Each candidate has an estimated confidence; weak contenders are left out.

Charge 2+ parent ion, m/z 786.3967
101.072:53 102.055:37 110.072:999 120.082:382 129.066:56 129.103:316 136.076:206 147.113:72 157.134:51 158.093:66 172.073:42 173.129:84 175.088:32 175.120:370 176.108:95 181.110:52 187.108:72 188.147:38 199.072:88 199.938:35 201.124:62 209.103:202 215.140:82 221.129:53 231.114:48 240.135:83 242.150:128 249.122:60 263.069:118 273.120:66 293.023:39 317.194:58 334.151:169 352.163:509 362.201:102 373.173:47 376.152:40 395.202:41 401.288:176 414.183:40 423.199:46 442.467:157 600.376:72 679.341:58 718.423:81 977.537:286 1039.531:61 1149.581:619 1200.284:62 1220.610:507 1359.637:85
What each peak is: 175.120: y1+, 401.288: y3+, 977.537: y9+, 1149.581: y11+, 1220.610: y12+, 679.341: y13++, 352.163: b3+, 423.199: b4+, 158.093: y1-NH3+, 334.151: b3-H2O+, 187.108: a2+, 395.202: a4+, 101.072: internal-AG-CO, 129.066: internal-AG, 181.110: internal-HA-CO, 209.103: internal-HA, 110.072: H immonium, 120.082: F immonium
Top hit: DVHAGDGAVFSDIIR, probability 0.90
Theoretical neutral mass: 1570.7740 Da | Error: +3.1 ppm | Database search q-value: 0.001 | Protein match: SAF domain protein (FUT82_11785, A0A0B7H211) | Neutral mass: 1570.779 Da | Residues the ladder does not order: D1-V2, G5-D6, G7-D12

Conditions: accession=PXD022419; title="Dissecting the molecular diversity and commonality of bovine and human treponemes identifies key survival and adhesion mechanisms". Recorded for this sample: material: cell pellet. Digestion protease: trypsin. The data come from Q Exactive.